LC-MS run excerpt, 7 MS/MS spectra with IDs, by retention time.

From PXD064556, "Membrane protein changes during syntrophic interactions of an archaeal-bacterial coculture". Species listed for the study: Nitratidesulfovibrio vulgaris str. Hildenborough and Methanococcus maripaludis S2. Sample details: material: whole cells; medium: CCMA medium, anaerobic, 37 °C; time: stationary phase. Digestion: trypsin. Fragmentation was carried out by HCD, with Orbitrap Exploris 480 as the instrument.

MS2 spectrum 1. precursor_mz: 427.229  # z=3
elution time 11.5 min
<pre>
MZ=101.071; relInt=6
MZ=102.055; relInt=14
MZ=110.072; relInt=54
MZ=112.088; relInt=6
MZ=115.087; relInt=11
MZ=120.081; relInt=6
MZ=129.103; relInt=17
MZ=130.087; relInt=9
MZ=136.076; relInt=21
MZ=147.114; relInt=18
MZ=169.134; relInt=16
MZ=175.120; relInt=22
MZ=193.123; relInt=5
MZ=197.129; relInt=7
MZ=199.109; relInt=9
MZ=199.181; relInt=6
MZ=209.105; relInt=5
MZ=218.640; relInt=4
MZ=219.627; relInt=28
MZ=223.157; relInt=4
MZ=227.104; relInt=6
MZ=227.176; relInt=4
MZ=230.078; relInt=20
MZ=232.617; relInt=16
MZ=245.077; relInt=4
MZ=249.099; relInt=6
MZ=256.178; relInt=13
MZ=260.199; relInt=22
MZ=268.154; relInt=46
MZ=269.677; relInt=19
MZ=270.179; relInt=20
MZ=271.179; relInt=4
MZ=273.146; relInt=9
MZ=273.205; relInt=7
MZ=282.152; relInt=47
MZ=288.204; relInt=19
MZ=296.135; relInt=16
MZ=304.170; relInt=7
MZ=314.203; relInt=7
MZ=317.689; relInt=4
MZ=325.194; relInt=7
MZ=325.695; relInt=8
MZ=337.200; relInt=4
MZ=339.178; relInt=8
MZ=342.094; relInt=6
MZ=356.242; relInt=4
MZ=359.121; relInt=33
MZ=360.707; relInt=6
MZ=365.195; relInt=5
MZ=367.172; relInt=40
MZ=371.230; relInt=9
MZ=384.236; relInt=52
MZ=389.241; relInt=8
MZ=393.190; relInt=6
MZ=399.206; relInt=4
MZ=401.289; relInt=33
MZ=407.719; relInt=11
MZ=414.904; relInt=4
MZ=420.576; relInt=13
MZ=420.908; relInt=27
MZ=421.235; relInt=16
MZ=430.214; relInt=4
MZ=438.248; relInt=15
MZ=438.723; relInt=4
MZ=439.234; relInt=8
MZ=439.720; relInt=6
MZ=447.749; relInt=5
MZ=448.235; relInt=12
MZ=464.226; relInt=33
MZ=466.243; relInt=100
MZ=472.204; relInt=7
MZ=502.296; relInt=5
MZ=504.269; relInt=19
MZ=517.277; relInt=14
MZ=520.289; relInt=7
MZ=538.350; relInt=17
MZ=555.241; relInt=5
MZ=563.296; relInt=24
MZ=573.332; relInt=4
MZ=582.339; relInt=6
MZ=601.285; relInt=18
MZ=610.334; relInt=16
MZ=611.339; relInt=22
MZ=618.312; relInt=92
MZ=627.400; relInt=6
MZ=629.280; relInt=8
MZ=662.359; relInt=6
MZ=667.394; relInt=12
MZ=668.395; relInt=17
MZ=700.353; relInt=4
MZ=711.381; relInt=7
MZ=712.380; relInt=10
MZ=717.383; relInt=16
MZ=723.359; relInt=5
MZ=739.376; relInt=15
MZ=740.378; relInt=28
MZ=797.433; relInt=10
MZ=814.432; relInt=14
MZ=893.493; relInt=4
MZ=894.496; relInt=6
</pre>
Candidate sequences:
1) TGHAVPVNDEIK (99%)
Theoretical neutral mass: 1278.6568 Da
Bond coverage: 9 of 11
Source protein: H(2)/formate:CoB-CoM heterodisulfide,ferredoxin reductase subunit C1 (hdrC1, Q6LY39)
Order not shown by the fragments: T1-H3
What each peak is:
147.114  y1 +K
260.199  y2 +I
389.241  y3 +E
504.269  y4 +D
618.312  y5 +N
717.383  y6 +V
814.432  y7 +P
407.719  y7++
296.135  b3 +TGH
367.172  b4 +A
466.243  b5 +V
563.296  b6 +P
282.152  b6++
662.359  b7 +V
129.103  y1-H2O
130.087  y1-NH3
371.230  y3-H2O
601.285  y5-NH3
700.353  y6-NH3
399.206  y7-NH3++
448.235  b5-H2O
273.146  b6-H2O++
339.178  a4
438.248  a5
359.121  int(NDE)
365.195  int(GHAV)
472.204  int(NDEI)
555.241  int(PVNDE)
102.055  immonium E
110.072  immonium H
Looks chimeric with: RVQPEEHLLR, charge 3, m/z 426.24; its peaks: y1 175.120, b2 256.178, y2 288.204, b3 384.236, y3 401.289, y4 538.350, b5 610.334, y5 667.394, b6 739.376, y7 893.493

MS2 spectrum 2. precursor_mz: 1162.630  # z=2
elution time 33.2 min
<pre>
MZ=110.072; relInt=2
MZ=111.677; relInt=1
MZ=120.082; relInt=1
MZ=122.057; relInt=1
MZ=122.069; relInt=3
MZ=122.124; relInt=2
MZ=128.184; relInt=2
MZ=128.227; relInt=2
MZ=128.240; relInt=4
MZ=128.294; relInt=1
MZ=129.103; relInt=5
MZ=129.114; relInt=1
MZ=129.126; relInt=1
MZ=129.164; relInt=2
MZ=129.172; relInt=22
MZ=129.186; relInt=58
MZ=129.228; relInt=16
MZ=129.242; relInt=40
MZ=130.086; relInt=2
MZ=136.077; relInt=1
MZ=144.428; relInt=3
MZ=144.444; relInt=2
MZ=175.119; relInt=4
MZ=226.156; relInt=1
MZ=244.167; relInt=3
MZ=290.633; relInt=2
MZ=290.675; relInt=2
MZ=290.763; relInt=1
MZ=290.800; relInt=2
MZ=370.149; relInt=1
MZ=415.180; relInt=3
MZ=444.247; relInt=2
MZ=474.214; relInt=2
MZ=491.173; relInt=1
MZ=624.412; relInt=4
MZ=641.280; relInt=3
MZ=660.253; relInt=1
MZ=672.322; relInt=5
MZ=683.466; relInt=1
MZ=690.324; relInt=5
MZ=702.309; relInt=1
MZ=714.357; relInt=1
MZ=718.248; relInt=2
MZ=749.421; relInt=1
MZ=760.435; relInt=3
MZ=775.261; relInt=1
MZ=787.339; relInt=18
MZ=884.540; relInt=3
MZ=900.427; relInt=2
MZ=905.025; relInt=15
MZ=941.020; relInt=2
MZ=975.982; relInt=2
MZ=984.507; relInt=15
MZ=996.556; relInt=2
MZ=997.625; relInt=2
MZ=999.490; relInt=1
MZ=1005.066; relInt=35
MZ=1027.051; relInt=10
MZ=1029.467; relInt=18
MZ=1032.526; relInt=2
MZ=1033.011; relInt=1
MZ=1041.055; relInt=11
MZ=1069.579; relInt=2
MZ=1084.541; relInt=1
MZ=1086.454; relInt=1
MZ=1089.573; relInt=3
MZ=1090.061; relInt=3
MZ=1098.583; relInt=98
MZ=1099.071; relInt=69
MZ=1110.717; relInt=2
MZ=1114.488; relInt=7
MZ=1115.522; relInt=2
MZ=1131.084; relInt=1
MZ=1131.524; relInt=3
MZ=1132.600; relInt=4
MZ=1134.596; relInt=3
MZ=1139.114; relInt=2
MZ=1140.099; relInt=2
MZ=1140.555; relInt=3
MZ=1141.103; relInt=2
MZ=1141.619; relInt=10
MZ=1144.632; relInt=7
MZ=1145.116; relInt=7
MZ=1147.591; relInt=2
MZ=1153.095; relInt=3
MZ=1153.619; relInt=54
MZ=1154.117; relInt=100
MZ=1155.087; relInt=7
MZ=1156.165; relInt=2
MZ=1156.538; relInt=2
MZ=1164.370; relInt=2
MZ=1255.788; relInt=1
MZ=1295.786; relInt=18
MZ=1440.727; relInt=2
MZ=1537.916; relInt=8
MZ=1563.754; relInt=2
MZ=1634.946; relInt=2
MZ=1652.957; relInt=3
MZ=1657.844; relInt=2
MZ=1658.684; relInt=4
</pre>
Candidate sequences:
1) WEAERDLEGQLLGGSGLRIPK (99%)
Theoretical neutral mass: 2323.2284 Da
Bond coverage: 14 of 20
Source protein: 5-formaminoimidazole-4-carboxamide-1-(beta)-D-ribofuranosyl 5'-monophosphate synthetase (purP, Q6LXH8)
Order not shown by the fragments: A3-E4, G9-Q10, G13-S15, G16-R18
What each peak is:
244.167  y2 +PK
683.466  y6
884.540  y9 +GGS
997.625  y10 +L
1110.717  y11 +L
1295.786  y13 +GQ
1537.916  y15 +LE
1652.957  y16 +D
905.025  y17++ +R
1005.066  y19++ +AE
1069.579  y20++ +E
672.322  b5
787.339  b6 +D
900.427  b7 +L
1029.467  b8 +E
1440.727  b12
984.507  b18++
1041.055  b19++ +I
1089.573  b20++ +P
129.103  y1-H2O
130.086  y1-NH3
226.156  y2-H2O
1634.946  y16-H2O
996.556  y19-NH3++
975.982  b18-NH3++
1032.526  b19-NH3++
1153.619  precursor-H2O++
1154.117  precursor-NH3++
129.114  immonium R

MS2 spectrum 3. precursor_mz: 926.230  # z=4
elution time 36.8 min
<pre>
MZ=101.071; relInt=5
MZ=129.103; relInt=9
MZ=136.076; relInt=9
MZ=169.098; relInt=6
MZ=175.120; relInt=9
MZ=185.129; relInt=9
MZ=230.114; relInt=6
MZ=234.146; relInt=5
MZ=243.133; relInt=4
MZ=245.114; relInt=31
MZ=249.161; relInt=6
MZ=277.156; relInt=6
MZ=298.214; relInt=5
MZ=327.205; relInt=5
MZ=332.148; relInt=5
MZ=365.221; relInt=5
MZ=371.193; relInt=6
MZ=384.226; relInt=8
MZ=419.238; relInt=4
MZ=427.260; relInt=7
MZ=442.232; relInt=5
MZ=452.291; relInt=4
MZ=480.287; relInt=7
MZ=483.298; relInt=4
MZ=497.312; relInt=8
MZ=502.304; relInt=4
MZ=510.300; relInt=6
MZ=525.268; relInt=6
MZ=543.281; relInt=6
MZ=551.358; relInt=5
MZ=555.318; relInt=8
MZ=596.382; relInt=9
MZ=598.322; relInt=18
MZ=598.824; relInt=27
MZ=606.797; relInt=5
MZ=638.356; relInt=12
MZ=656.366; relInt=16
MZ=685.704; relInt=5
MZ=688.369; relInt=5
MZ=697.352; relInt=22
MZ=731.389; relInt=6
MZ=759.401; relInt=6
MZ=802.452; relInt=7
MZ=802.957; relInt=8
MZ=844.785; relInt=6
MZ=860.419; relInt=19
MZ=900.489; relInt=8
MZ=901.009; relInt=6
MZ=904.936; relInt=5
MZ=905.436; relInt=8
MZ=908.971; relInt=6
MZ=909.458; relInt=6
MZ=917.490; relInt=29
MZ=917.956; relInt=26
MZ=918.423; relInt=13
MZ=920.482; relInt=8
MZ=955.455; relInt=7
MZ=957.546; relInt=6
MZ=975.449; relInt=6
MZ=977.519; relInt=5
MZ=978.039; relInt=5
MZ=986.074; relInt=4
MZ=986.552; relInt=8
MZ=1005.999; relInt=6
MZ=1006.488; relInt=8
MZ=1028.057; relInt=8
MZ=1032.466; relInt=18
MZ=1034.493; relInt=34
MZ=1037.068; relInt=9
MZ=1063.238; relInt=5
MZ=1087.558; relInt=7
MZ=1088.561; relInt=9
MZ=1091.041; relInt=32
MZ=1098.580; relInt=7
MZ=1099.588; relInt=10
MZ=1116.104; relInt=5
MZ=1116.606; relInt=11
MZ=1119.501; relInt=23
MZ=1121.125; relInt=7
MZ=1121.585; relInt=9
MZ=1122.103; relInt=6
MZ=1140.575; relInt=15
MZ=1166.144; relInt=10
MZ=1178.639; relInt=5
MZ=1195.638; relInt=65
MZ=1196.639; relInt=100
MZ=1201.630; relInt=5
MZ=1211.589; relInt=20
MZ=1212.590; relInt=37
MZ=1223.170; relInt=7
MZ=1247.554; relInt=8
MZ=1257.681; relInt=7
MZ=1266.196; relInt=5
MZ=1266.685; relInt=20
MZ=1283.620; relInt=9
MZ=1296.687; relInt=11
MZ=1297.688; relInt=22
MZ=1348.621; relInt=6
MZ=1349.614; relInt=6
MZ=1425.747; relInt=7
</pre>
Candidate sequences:
1) AALPIYKEANKVVMSPSATTPALTQSGDYPMFFR (90%)
Theoretical neutral mass: 3700.8633 Da
Bond coverage: 14 of 33
Source protein: High-affinity branched chain amino acid ABC transporter, periplasmic branched chain amino acid-binding protein (DVU_0547, Q72EN0)
Order not shown by the fragments: A1-A9, N10-M14, S15-S17, A18-T19, P21-A22, P30-F33
What each peak is:
175.120  y1 +R
697.352  y5
860.419  y6 +Y
975.449  y7 +D
1032.466  y8 +G
1119.501  y9 +S
1247.554  y10 +Q
1348.621  y11 +T
957.546  b9
510.300  b14+++
900.489  b17++ +SPS
986.552  b19++ +AT
1037.068  b20++ +T
1121.125  b22++ +PA
977.519  b19-H2O++
978.039  b19-NH3++
1028.057  b20-H2O++
101.071  immonium Q
136.076  immonium Y
1349.614  y11 iso1
Looks chimeric with: IALEQTPPELAADIVDR, charge 2, m/z 926.00; its peaks: b2 185.129, b3 298.214, b4 427.260, y4 502.304, b5 555.318, b6 656.366, y6 688.369, y7 759.401, y10 1098.580, y11 1195.638, y12 1296.687

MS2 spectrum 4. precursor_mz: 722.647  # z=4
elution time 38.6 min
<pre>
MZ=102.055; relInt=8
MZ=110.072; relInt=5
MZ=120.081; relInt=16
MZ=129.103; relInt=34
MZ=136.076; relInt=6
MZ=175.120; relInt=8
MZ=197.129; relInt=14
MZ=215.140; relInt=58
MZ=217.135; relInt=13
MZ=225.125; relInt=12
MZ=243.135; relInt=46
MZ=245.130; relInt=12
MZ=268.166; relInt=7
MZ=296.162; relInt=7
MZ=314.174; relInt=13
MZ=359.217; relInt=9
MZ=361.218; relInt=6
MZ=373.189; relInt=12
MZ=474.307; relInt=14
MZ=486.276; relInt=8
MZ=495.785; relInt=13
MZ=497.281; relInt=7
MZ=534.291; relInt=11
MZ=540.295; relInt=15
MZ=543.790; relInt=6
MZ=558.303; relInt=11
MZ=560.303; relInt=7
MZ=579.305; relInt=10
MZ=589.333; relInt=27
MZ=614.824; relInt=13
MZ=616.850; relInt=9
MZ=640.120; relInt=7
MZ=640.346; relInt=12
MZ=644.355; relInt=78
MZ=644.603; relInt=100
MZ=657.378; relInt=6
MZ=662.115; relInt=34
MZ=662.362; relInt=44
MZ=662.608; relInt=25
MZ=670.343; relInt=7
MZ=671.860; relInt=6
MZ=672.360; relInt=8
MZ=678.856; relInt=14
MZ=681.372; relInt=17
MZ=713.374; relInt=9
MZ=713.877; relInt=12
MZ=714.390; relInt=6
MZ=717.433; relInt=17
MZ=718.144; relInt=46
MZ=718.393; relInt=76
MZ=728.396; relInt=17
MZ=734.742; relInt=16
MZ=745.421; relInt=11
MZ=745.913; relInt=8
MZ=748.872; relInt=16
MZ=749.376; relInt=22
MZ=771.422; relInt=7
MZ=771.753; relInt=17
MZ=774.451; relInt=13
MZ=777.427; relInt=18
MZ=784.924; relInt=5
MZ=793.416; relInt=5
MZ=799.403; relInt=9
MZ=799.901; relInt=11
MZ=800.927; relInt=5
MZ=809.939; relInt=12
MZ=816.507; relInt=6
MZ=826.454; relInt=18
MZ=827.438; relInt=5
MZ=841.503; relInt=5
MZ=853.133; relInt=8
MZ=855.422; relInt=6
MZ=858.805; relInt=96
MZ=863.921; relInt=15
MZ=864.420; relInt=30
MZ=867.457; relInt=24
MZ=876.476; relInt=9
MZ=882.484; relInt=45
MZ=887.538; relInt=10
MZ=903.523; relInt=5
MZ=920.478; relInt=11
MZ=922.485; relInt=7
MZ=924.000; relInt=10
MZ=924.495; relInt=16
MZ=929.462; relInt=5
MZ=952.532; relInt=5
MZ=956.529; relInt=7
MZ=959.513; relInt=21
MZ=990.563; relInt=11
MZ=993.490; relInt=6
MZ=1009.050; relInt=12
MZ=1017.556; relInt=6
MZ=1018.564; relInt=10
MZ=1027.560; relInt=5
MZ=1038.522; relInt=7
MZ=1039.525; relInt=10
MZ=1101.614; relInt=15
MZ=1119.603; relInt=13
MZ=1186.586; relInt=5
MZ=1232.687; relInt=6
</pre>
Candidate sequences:
1) ELAPFQGKVAIDEKEIESSVKDIVSR (99%)
Theoretical neutral mass: 2886.5339 Da
Bond coverage: 22 of 25
Source protein: Uncharacterized protein (DVU_0851, Q72DS8)
Order not shown by the fragments: E1-L2, G7-K8, V24-S25
What each peak is:
175.120  y1 +R
361.218  y3 +VS
474.307  y4 +I
589.333  y5 +D
717.433  y6 +K
359.217  y6++
816.507  y7 +V
903.523  y8 +S
990.563  y9 +S
495.785  y9++
1119.603  y10 +E
560.303  y10++
1232.687  y11 +I
616.850  y11++
681.372  y12++ +E
745.421  y13++ +K
497.281  y13+++
809.939  y14++ +E
540.295  y14+++
867.457  y15++ +D
924.000  y16++ +I
959.513  y17++ +A
1009.050  y18++ +V
1101.614  y20++ +GK
734.742  y20+++
777.427  y21+++ +Q
826.454  y22+++ +F
858.805  y23+++ +P
644.355  y23++++
882.484  y24+++ +A
662.115  y24++++
243.135  b2 +EL
314.174  b3 +A
558.303  b5 +PF
245.130  y2-NH3
672.360  y12-H2O++
800.927  y14-H2O++
225.125  b2-H2O
296.162  b3-H2O
952.532  b9-H2O
876.476  b16-NH3++
102.055  a1
215.140  a2
718.144  precursor-H2O++++
718.393  precursor-NH3++++
373.189  int(PFQ)
657.378  int(PFQGKV)
120.081  immonium F
644.603  y23++++ iso1
662.362  y24++++ iso1
662.608  y24++++ iso2
924.495  y16++ iso1

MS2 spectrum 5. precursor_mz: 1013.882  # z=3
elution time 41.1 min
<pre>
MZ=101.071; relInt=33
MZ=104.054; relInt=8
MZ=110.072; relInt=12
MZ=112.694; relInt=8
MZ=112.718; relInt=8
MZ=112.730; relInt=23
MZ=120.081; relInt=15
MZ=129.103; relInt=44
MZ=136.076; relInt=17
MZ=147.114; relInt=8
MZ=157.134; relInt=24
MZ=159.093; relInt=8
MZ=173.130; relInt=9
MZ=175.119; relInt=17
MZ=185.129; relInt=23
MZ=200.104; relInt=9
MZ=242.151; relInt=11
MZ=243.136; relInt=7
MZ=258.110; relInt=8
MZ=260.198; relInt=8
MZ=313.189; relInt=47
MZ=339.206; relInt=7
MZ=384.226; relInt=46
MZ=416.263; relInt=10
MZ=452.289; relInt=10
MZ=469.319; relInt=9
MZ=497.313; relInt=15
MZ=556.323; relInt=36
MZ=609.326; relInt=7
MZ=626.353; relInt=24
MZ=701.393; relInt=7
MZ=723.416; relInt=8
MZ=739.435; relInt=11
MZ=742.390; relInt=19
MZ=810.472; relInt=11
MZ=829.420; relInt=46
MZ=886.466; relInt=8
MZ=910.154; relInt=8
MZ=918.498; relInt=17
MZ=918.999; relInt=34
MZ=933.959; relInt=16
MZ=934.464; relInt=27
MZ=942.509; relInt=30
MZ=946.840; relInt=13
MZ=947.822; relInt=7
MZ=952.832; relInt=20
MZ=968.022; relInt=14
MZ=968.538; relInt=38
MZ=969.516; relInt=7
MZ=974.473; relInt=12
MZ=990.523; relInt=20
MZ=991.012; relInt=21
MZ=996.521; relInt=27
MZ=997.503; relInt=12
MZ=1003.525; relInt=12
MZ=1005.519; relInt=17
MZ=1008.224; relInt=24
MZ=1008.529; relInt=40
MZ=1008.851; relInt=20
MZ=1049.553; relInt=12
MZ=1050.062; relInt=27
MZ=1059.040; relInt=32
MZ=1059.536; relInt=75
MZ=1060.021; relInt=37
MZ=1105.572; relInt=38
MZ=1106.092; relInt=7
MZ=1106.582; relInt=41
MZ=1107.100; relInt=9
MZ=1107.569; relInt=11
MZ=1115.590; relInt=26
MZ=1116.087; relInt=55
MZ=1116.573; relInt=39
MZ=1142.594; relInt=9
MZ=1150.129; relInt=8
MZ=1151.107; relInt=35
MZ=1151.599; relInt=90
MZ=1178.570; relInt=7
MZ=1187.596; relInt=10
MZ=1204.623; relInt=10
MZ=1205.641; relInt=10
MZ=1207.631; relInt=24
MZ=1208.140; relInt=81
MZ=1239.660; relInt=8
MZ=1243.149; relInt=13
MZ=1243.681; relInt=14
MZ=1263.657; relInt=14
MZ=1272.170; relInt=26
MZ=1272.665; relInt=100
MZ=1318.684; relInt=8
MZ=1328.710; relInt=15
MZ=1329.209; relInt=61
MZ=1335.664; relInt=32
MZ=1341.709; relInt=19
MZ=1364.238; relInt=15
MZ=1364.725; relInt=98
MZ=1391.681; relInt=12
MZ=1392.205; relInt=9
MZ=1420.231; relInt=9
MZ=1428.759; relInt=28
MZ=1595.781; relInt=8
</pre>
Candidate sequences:
1) ALQALELALHIRDGGYNVYLSGEPNLGR (99%)
Theoretical neutral mass: 3038.5938 Da
Bond coverage: 18 of 27
Source protein: endopeptidase La (DVU_1893, Q72AU7)
Order not shown by the fragments: A1-L2, H10-I11, R12-D13, G14-Y16, G22-E23, P24-G27
What each peak is:
175.119  y1 +R
556.323  y5
742.390  y7 +GE
829.420  y8 +S
942.509  y9 +L
1105.572  y10 +Y
1204.623  y11 +V
1318.684  y12 +N
1595.781  y15 +GGY
933.959  y17++ +RD
1059.040  y19++ +HI
1115.590  y20++ +L
1151.107  y21++ +A
1207.631  y22++ +L
1272.170  y23++ +E
1328.710  y24++ +L
1364.238  y25++ +A
185.129  b2 +AL
313.189  b3 +Q
384.226  b4 +A
497.313  b5 +L
626.353  b6 +E
739.435  b7 +L
810.472  b8 +A
918.498  b17++
968.022  b18++ +V
1049.553  b19++ +Y
1106.092  b20++ +L
1187.596  y11-NH3
1106.582  y20-H2O++
1142.594  y21-NH3++
1263.657  y23-NH3++
609.326  b6-NH3
157.134  a2
469.319  a5
101.071  immonium Q
110.072  immonium H
136.076  immonium Y
918.999  b17++ iso1
934.464  y17++ iso1
1050.062  b19++ iso1
1059.536  y19++ iso1
1116.087  y20++ iso1
1151.599  y21++ iso1

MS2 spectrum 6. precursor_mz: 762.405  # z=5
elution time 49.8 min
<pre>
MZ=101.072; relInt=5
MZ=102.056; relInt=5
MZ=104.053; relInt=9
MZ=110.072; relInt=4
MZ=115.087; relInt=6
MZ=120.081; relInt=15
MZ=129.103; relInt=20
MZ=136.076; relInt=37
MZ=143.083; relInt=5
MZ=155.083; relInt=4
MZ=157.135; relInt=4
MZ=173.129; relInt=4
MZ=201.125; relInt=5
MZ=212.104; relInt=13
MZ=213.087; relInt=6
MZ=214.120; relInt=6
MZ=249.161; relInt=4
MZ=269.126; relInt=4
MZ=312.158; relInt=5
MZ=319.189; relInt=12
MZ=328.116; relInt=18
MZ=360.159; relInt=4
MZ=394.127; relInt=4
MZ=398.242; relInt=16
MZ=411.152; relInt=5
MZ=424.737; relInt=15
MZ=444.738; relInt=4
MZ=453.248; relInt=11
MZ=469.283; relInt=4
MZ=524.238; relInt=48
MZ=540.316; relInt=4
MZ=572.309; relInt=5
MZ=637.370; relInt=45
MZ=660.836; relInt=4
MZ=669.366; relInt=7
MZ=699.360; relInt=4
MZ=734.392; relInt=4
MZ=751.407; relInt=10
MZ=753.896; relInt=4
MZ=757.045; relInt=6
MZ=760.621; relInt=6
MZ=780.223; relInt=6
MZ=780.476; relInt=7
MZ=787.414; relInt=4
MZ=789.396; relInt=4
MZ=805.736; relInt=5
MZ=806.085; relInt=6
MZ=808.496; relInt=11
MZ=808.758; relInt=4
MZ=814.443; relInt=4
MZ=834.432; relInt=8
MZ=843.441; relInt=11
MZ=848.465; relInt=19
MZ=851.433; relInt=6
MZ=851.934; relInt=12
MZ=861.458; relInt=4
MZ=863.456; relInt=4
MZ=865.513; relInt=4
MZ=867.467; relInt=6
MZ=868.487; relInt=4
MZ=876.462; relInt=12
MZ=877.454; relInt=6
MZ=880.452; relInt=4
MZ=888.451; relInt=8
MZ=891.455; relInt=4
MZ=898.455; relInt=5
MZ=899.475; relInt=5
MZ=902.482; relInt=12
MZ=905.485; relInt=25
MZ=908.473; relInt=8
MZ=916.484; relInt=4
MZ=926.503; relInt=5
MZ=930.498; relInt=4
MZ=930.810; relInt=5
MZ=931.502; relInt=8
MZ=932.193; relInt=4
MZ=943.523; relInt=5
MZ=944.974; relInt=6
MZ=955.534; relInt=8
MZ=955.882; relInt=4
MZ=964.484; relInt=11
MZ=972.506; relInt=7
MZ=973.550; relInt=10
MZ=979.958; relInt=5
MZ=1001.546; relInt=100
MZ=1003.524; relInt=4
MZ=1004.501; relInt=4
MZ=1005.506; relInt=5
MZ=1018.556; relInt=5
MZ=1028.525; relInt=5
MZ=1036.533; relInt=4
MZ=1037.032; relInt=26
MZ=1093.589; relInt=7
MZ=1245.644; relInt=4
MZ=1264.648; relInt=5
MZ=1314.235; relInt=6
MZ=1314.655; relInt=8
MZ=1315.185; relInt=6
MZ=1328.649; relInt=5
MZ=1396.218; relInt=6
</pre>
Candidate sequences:
1) MGPEQVEEVAKKMVEEIKPDFIVYIGPNPAAPGPK (90%)
Theoretical neutral mass: 3806.9627 Da
Bond coverage: 13 of 34
Source protein: F420-dependent methylenetetrahydromethanopterin dehydrogenase (mtd, Q6M099)
Order not shown by the fragments: M1-I17, P19-F21, P32-K35
What each peak is:
398.242  y4
469.283  y5 +A
540.316  y6 +A
637.370  y7 +P
319.189  y7++
751.407  y8 +N
848.465  y9 +P
424.737  y9++
905.485  y10 +G
453.248  y10++
964.484  b17++
1028.525  b18++ +K
805.736  b21+++ +PDF
1264.648  b22++ +I
843.441  b22+++
876.462  b23+++ +V
930.810  b24+++ +Y
129.103  y1-H2O
734.392  y8-NH3
888.451  y10-NH3
444.738  y10-NH3++
1001.546  y11-NH3
115.087  int(AA-CO)
143.083  int(AA)
155.083  int(GP)
212.104  int(PN)
213.087  int(PD)
269.126  int(GPN)
360.159  int(MVE)
572.309  int(PDFIV)
101.072  immonium Q
102.056  immonium E
104.053  immonium M
120.081  immonium F
136.076  immonium Y

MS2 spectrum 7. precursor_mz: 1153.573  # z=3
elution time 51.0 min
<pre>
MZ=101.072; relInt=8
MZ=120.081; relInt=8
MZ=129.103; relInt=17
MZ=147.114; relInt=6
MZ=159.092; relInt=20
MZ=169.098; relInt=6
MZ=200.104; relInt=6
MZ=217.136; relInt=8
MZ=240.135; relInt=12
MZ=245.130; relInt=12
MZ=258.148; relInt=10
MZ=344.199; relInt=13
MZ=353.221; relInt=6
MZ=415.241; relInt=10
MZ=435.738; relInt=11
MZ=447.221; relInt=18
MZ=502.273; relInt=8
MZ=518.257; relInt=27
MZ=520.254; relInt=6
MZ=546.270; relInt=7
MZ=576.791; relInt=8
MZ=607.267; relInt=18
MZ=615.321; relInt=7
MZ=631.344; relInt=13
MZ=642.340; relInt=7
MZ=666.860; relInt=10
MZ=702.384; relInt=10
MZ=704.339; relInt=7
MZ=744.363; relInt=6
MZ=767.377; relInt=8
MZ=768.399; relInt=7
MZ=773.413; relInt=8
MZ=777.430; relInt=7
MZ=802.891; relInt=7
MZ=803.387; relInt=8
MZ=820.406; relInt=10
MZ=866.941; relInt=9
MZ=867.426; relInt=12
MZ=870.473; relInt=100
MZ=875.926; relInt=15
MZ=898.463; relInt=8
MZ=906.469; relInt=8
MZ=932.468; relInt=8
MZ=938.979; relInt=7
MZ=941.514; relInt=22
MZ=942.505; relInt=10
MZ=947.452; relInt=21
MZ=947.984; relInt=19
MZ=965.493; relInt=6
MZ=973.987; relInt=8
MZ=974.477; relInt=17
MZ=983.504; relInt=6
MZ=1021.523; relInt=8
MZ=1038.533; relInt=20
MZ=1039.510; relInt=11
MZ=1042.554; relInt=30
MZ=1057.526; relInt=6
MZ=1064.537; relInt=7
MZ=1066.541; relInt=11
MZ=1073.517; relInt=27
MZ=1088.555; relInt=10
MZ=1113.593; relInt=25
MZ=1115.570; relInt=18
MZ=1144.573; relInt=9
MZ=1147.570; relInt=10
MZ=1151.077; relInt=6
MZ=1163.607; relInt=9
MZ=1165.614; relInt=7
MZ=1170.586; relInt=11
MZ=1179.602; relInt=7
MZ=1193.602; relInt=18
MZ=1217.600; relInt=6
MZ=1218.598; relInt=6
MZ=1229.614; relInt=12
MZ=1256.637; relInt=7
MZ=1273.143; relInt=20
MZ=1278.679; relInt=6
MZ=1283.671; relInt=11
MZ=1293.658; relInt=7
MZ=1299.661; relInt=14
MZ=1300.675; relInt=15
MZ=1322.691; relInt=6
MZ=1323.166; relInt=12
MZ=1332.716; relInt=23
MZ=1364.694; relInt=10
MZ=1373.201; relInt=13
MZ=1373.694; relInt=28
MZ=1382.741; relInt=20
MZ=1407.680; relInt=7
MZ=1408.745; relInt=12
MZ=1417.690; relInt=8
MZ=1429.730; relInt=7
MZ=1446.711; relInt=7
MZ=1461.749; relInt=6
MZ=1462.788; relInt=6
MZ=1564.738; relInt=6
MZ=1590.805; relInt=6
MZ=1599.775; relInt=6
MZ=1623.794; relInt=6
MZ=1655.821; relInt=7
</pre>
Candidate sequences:
1) MFGRDPKDPFSEIFKVFGMGVPMEGLGGPMGK (90%)
Theoretical neutral mass: 3457.6695 Da
Bond coverage: 12 of 31
Source protein: Heat shock protein Hsp20 (hsp20, Q6LZE5)
Order not shown by the fragments: M1-F2, G3-D5, K7-D8, P9-K15, G18-M19, G20-V21, P22-L26, G28-G31
What each peak is:
147.114  y1 +K
245.130  y5++
546.270  y6 +G
1073.517  y11
1229.614  y13 +GV
615.321  y13++
1417.690  y15 +GM
1564.738  y16 +F
1256.637  y24++
1590.805  y30++
607.267  b5
704.339  b6 +P
947.452  b8 +KD
898.463  b15++
947.984  b16++ +V
1021.523  b17++ +F
1115.570  b19++ +GM
1193.602  b21++ +GV
129.103  y1-H2O
642.340  y7-NH3
1655.821  y31-NH3++
938.979  b16-H2O++
1147.570  precursor-H2O+++
120.081  immonium F
Looks chimeric with: APILDGAQM[Oxidation]GSLLVPFVAAEEPFDEIKEVVEK, charge 3, m/z 1153.27; its peaks: b2 169.098, b12 1170.586, b13 1283.671, y11 1332.716, b14 1382.741